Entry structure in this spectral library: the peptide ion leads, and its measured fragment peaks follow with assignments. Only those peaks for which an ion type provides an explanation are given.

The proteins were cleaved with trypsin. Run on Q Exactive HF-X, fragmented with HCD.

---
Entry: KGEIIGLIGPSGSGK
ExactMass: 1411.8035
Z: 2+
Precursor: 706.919
peak_list:
- [129.104, 100, "y(1)-H2O"]
- [130.088, 25, "y(1)-NH3"]
- [147.115, 65, "y(1)"]
- [186.126, 42, "b(2)"]
- [204.137, 27, "y(2)"]
- [287.178, 18, "a(3)"]
- [315.171, 27, "b(3)"]
- [400.260, 22, "a(4)"]
- [428.257, 49, "b(4)"]
- [513.348, 24, "a(5)"]
- [541.342, 36, "b(5)"]
- [589.301, 87, "y(7)"]
- [702.391, 34, "y(8)"]
- [711.454, 22, "b(7)"]
- [824.539, 26, "b(8)"]
- [872.495, 74, "y(10)"]
- [985.578, 43, "y(11)"]
- [1284.735, 19, "y(14)"]
Conf.: 99%

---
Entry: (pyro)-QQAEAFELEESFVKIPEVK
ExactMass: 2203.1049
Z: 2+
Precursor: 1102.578
peak_list:
- [120.083, 10, "immonium F"]
- [129.104, 13, "y(1)-H2O"]
- [147.114, 17, "y(1)"]
- [173.095, 7, "int(AE-CO)"]
- [201.090, 14, "int(AE)"]
- [212.106, 10, "a(2)"]
- [240.101, 10, "b(2)"]
- [246.184, 25, "y(2)"]
- [272.126, 20, "int(AEA)"]
- [311.140, 19, "b(3)"]
- [440.181, 28, "b(4)"]
- [472.282, 100, "y(4)"]
- [511.220, 46, "b(5)"]
- [585.369, 9, "y(5)"]
- [658.293, 19, "b(6)"]
- [713.457, 14, "y(6)"]
- [787.334, 19, "b(7)"]
- [900.419, 11, "b(8)"]
- [938.493, 7, "y(16)-H2O^2+"]
- [1175.673, 13, "y(10)"]
- [1304.708, 11, "y(11)"]
- [1417.791, 17, "y(12)"]
- [1546.825, 8, "y(13)"]
- [1732.844, 14, "b(15)"]
Conf.: 99%